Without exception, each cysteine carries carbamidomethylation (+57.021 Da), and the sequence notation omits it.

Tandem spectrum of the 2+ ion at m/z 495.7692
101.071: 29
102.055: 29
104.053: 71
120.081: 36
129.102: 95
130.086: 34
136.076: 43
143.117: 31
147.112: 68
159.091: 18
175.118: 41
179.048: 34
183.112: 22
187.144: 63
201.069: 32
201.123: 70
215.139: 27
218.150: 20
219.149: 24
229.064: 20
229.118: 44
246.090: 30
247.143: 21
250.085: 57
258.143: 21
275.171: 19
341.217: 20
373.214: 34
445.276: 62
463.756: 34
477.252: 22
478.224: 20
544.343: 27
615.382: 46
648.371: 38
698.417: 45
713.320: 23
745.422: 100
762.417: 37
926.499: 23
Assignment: VEM(ox)AVGLQK
Probability correct: 99%
Mods: oxidation on M3
Elemental formula: C42H75N11O14S
Calculated mass: 989.5216 Da
Precursor error: +2.3 ppm
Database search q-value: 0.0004
Residues the ladder does not order: V1-E2, G6-L7
Assigned peaks:
y1+ +K: 147.112
y2+ +Q: 275.171
y4+ +GL: 445.276
y5+ +V: 544.343
y6+ +A: 615.382
y7+ +M(ox): 762.417
b2+ +VE: 229.118
y1-H2O+: 129.102
y1-NH3+: 130.086
y2-NH3+: 258.143
y7-CH4SO+: 698.417
a2+: 201.123
internal AVGL: 341.217
imm. Q: 101.071
imm. E: 102.055
imm. M: 104.053

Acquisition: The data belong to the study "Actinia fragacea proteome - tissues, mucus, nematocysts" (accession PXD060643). The sample analysed here came from Actinia fragacea. Recorded for this sample: material: nematocysts; extract: SDT buffer protein extract, trypsin digest. Peptides were generated by digestion with trypsin. The spectra were recorded on Q Exactive HF.